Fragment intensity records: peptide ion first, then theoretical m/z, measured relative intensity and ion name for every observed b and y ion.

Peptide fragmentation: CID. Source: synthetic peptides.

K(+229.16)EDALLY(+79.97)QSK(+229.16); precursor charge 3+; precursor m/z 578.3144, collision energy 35
(296.187,4) = y3++
(301.671,2) = b3++
(337.190,2) = b4++
(376.276,100) = y1
(393.732,12) = b5++
(417.702,8) = y4++
(450.274,41) = b6++
(463.308,53) = y2
(474.244,50) = y5++
(487.308,6) = b2
(530.786,22) = y6++
(566.304,26) = y7++
(571.788,14) = b7++
(591.366,29) = y3
(602.335,6) = b3
(623.818,3) = y8++
(635.818,62) = b8++
(673.372,11) = b4
(679.334,82) = b9++
(688.339,3) = y9++
(786.456,39) = b5
(834.396,29) = y4
(899.540,13) = b6
(947.480,4) = y5
(1142.570,3) = b7

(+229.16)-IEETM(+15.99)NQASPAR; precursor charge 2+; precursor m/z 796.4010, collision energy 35
(315.172,26) = y6++
(343.254,82) = b1
(430.241,26) = y4
(472.297,83) = b2
(501.278,20) = y5
(601.339,83) = b3
(629.337,13) = y6
(702.387,24) = b4
(743.379,51) = y7
(849.423,11) = b5
(890.415,8) = y8
(963.465,7) = b6
(991.463,50) = y9
(1091.524,12) = b7
(1120.505,39) = y10
(1162.561,24) = b8
(1249.593,100) = b9
(1346.646,1) = b10
(1417.683,17) = b11

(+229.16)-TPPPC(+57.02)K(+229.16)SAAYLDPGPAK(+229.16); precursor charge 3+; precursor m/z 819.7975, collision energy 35
(331.218,11) = b1
(349.724,2) = y5++
(376.276,4) = y1
(544.366,7) = y3
(545.311,2) = y8++
(570.336,1) = b6++
(601.387,6) = y4
(613.852,2) = b7++
(649.371,3) = b8++
(684.889,4) = b9++
(698.440,100) = y5
(766.421,11) = b10++
(822.963,2) = b11++
(880.476,63) = b12++
(926.551,3) = y7
(929.003,1) = b13++
(957.513,2) = b14++
(967.034,4) = y14++
(1015.561,4) = y15++
(1041.558,2) = b16++
(1064.087,39) = y16++
(1089.614,2) = y8
(1160.651,1) = y9
(1759.945,1) = b12

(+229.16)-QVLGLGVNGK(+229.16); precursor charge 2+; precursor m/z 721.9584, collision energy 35
(358.229,57) = b1
(376.276,16) = y1
(433.297,21) = y2
(457.297,67) = b2
(543.348,2) = y9++
(547.340,39) = y3
(570.381,70) = b3
(627.403,46) = b4
(646.409,22) = y4
(703.430,98) = y5
(740.487,43) = b5
(797.508,28) = b6
(816.514,20) = y6
(873.536,100) = y7
(896.577,26) = b7
(986.620,79) = y8
(1010.620,16) = b8
(1067.641,9) = b9
(1085.688,57) = y9

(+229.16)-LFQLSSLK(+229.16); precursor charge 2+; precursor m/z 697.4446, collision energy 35
(343.254,54) = b1
(376.276,48) = y1
(489.360,28) = y2
(490.323,48) = b2
(576.392,37) = y3
(618.381,77) = b3
(663.424,92) = y4
(731.465,48) = b4
(776.508,68) = y5
(818.497,30) = b5
(904.567,39) = y6
(905.529,29) = b6
(1018.613,34) = b7
(1051.635,100) = y7

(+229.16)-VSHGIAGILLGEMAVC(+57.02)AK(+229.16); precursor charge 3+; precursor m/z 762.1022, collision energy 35
(376.276,28) = y1
(397.740,2) = b6++
(426.250,8) = b7++
(447.313,25) = y2
(482.793,15) = b8++
(539.335,22) = b9++
(547.780,1) = y8++
(553.330,2) = b3
(595.877,18) = b10++
(604.322,2) = y9++
(607.344,56) = y3
(610.351,1) = b4
(624.387,13) = b11++
(660.865,2) = y10++
(688.909,42) = b12++
(706.412,37) = y4
(717.406,3) = y11++
(723.435,5) = b5
(745.917,3) = y12++
(754.429,2) = b13++
(777.449,19) = y5
(789.947,96) = b14++
(794.472,3) = b6
(839.482,100) = b15++
(851.494,1) = b7
(908.490,10) = y6
(919.497,61) = b16++
(955.016,82) = b17++
(964.578,7) = b8
(1037.532,5) = y7
(1077.662,4) = b9
(1094.554,12) = y8
(1190.746,2) = b10
(1207.638,2) = y9

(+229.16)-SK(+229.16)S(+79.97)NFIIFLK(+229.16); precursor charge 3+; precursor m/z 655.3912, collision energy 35
(317.202,1) = b1
(337.734,5) = b2++
(375.260,2) = y4++
(376.276,28) = y1
(421.233,4) = b3++
(478.254,8) = b4++
(489.360,41) = y2
(551.789,39) = b5++
(562.357,17) = y7++
(608.331,62) = b6++
(636.428,73) = y3
(645.857,2) = y8++
(664.873,27) = b7++
(674.460,2) = b2
(738.407,25) = b8++
(749.512,100) = y4
(794.949,12) = b9++
(824.486,1) = y9++
(862.596,29) = y5
(1009.665,6) = y6
(1123.708,11) = y7

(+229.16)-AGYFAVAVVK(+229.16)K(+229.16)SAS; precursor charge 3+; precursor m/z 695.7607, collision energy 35
(301.207,16) = b1
(358.229,12) = b2
(489.821,25) = y5++
(521.292,38) = b3
(539.355,38) = y6++
(588.889,72) = y7++
(621.377,56) = y4
(624.408,53) = y8++
(668.361,100) = b4
(673.942,31) = y9++
(709.461,25) = y10++
(732.953,84) = b10++
(739.398,87) = b5
(782.995,59) = y11++
(838.466,53) = b6
(864.527,16) = y12++
(893.037,81) = y13++
(909.503,62) = b7
(911.582,19) = b11++
(955.098,6) = b12++
(978.635,56) = y5
(1008.572,34) = b8
(1077.703,47) = y6
(1107.640,16) = b9
(1176.772,22) = y7
(1247.809,22) = y8
(1346.877,6) = y9

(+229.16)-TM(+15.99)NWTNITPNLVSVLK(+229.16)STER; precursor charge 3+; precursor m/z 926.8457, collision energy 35
(778.376,20) = b4
(786.470,80) = y12++
(836.993,100) = y13++
(849.499,20) = y5
(879.423,40) = b5
(950.557,20) = y15++
(962.583,20) = y6
(993.466,40) = b6
(1001.081,20) = y16++
(1094.120,20) = y17++
(1106.550,40) = b7
(1144.148,60) = b16++
(1148.684,60) = y8
(1207.598,60) = b8
(1247.752,40) = y9
(1302.709,80) = b19++
(1571.932,80) = y12

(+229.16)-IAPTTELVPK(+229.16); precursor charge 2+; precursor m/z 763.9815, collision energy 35
(343.254,17) = b1
(376.276,8) = y1
(414.291,26) = b2
(473.328,100) = y2
(572.397,8) = y3
(592.858,4) = y9++
(612.392,3) = b4
(685.481,10) = y4
(713.440,3) = b5
(814.524,4) = y5
(842.482,15) = b6
(915.571,3) = y6
(955.566,29) = b7
(1016.619,2) = y7
(1054.635,69) = b8
(1113.672,37) = y8
(1184.709,16) = y9

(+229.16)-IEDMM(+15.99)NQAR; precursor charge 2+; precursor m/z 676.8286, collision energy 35
(343.254,8) = b1
(374.215,2) = y3
(472.297,13) = b2
(488.258,4) = y4
(505.705,2) = y8++
(587.324,100) = b3
(635.293,7) = y5
(718.364,9) = b4
(766.333,54) = y6
(865.400,5) = b5
(881.360,9) = y7
(979.443,2) = b6
(1010.403,8) = y8
(1107.501,3) = b7
(1178.538,5) = b8

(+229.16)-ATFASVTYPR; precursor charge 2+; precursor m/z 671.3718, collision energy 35
(272.172,19) = y2
(301.207,42) = b1
(318.179,1) = y5++
(402.255,33) = b2
(435.235,16) = y3
(521.272,16) = y9++
(536.283,22) = y4
(549.323,28) = b3
(620.361,45) = b4
(635.351,14) = y5
(707.393,41) = b5
(722.383,31) = y6
(793.420,45) = y7
(806.461,37) = b6
(907.509,66) = b7
(940.489,58) = y8
(1041.536,100) = y9
(1070.572,28) = b8
(1167.625,12) = b9

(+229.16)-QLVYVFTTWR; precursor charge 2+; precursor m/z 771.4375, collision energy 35
(358.229,59) = b1
(361.198,6) = y2
(462.246,3) = y3
(471.313,62) = b2
(486.751,2) = y7++
(536.285,1) = y8++
(563.294,9) = y4
(570.381,58) = b3
(710.362,23) = y5
(733.445,44) = b4
(809.430,19) = y6
(832.513,43) = b5
(972.494,85) = y7
(979.581,23) = b6
(1071.562,80) = y8
(1080.629,15) = b7
(1181.677,11) = b8
(1184.646,100) = y9
(1367.756,15) = b9

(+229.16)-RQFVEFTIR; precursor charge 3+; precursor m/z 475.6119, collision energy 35
(175.119,26) = y1
(193.639,5) = b1++
(257.669,12) = b2++
(268.663,1) = y4++
(288.203,8) = y2
(331.203,11) = b3++
(380.737,9) = b4++
(382.719,1) = y6++
(386.271,8) = b1
(389.251,16) = y3
(445.258,31) = b5++
(456.253,9) = y7++
(514.330,3) = b2
(518.792,22) = b6++
(520.282,4) = y8++
(536.319,37) = y4
(569.316,100) = b7++
(625.858,52) = b8++
(661.398,2) = b3
(665.362,37) = y5
(760.467,2) = b4
(764.430,9) = y6
(911.499,4) = y7
(1039.557,1) = y8
(1137.625,4) = b7